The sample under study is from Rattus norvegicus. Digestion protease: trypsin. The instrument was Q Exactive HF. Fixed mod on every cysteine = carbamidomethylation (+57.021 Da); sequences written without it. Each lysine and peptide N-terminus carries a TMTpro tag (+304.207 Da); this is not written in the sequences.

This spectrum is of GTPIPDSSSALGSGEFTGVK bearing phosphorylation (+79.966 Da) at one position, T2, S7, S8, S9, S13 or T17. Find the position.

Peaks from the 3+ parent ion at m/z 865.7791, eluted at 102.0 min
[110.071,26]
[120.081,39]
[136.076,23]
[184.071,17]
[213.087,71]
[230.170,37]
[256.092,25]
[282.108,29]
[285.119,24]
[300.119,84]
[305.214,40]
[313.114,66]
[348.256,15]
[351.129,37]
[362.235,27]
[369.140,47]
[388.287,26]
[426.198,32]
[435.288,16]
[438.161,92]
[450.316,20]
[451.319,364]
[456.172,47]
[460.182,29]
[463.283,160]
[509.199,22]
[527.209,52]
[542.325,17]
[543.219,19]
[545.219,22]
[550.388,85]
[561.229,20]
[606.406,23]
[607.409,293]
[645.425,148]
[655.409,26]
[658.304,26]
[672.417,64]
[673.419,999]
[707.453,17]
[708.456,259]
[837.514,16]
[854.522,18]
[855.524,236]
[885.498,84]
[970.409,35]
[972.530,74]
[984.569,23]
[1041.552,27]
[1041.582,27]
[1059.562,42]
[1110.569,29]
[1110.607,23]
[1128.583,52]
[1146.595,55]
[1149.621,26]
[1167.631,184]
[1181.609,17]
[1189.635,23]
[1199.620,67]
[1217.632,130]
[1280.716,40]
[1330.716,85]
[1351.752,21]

There is a fit between b9 at 1146.595, b10 at 1217.632 and b11 at 1330.716 and S13, and none between b9 at 1146.595, b10 at 1217.632 and b11 at 1330.716 and S9. When tested against y4 at 708.456, y5 at 855.524 and y7 at 1041.582, the placement at S13 holds and the placement at T17 does not. The modification must be on S13, not on S8, to fit b9 at 1146.595, b10 at 1217.632 and b11 at 1330.716. The modification resides on S13; written in full, GTPIPDSSSALGS[+79.9663]GEFTGVK.

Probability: 99%
Matched peaks: 120.081 -> immonium F, 213.087 -> internal-PD, 282.108 -> internal-PDS-18, 300.119 -> internal-PDS, 305.214 -> tag ion, 362.235 -> b1, 435.288 -> a2, 451.319 -> y1, 463.283 -> b2, 542.325 -> b3-18, 545.219 -> internal-PDSSSA, 550.388 -> y2, 607.409 -> y3, 645.425 -> a4, 655.409 -> b4-18, 673.419 -> b4, 708.456 -> y4, 837.514 -> y5-18, 855.524 -> y5, 885.498 -> b6, 972.530 -> b7, 984.569 -> y6, 1041.552 -> b8-18, 1041.582 -> y7, 1059.562 -> b8, 1110.607 -> y8-98, 1128.583 -> b9-18, 1146.595 -> b9, 1167.631 -> y9-98, 1189.635 -> a10, 1199.620 -> b10-18, 1217.632 -> b10, 1280.716 -> y10-98, 1330.716 -> b11, 1351.752 -> y11-98